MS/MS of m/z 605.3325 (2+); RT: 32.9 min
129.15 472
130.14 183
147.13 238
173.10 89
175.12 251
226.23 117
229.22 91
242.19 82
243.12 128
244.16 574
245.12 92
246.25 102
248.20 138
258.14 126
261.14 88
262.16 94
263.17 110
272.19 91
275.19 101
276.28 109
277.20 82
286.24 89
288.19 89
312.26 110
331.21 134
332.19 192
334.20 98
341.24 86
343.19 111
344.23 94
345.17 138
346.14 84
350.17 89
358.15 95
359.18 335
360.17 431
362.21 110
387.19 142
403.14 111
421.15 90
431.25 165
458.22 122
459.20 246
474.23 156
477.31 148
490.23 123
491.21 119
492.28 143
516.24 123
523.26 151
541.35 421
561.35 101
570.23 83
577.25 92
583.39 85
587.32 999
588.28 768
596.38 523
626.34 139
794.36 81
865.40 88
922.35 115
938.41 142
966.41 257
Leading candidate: RTEPAAPAATPK (confident, 98%)
PTMs: none | Elemental formula: C52H88N16O17 | Matched intensity: 27% | Order taken from the database: R1-T2, P4-A6, P7-A8
Interpreted peaks: 147.13 [y(1)], 244.16 [y(2)], 345.17 [y(3)], 258.14 [b(2)], 387.19 [b(3)], 626.34 [b(6)], 794.36 [b(8)], 865.40 [b(9)], 966.41 [b(10)], 129.15 [a(1)], 359.18 [a(3)], 596.38 [parent-H2O²⁺]

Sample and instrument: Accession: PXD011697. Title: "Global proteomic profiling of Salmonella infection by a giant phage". Sample species: Salmonella phage SPN3US. The protease here was trypsin. Source instrument: Orbitrap Fusion Lumos. Expect fragment mass errors of up to 0.5 m/z.